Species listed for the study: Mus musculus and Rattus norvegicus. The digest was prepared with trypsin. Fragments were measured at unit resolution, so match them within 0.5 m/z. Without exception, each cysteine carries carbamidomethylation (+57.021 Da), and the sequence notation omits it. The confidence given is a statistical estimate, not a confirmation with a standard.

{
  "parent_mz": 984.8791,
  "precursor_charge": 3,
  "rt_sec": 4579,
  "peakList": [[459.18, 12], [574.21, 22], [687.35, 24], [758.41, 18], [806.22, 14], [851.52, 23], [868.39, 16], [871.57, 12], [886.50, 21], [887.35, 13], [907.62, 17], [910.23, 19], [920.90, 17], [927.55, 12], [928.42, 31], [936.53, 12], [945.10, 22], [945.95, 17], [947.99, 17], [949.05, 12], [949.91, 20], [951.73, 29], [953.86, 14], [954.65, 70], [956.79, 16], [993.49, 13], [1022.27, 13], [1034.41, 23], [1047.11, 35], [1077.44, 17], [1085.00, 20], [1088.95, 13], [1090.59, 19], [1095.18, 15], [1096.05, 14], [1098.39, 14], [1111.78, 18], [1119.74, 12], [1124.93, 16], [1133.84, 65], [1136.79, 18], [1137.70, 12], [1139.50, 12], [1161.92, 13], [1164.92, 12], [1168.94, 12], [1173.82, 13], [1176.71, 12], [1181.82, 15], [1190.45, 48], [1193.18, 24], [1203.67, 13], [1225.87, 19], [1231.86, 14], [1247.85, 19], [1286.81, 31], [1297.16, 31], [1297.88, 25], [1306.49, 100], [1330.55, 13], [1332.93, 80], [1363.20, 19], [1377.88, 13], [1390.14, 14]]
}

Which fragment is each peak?
| m/z | ion |
|---|---|
| 459.18 | y4 |
| 574.21 | y5 |
| 687.35 | y6 |
| 758.41 | y7 |
| 886.50 | y8 |
| 1164.92 | y20++ |
| 1306.49 | y23++ |
| 1363.20 | y24++ |
| 1119.74 | b10 |
| 920.90 | b16++ |
| 1098.39 | b19++ |
| 1133.84 | b20++ |
| 1190.45 | b21++ |
| 1247.85 | b22++ |
| 1297.16 | b23++ |
| 1332.93 | b24++ |
| 1390.14 | b25++ |
| 1034.41 | b18++ or y18++ |
| 887.35 | y8 13C |

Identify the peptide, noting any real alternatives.
  DLIPSVFLPHYQIFIGLLQALDVANR | secure

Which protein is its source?
Small ribosomal subunit protein mS39 (Ptcd3, Q14C51, Mus musculus), residues 480 to 505.

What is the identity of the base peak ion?
m/z 1306.49 is assigned as y23++, that is, the last 23 residues (PSVFLPHYQIFIGLLQALDVANR), charge 2+.

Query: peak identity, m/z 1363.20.
Identity of m/z 1363.20: y24++ - the last 24 residues (IPSVFLPHYQIFIGLLQALDVANR), charge 2+.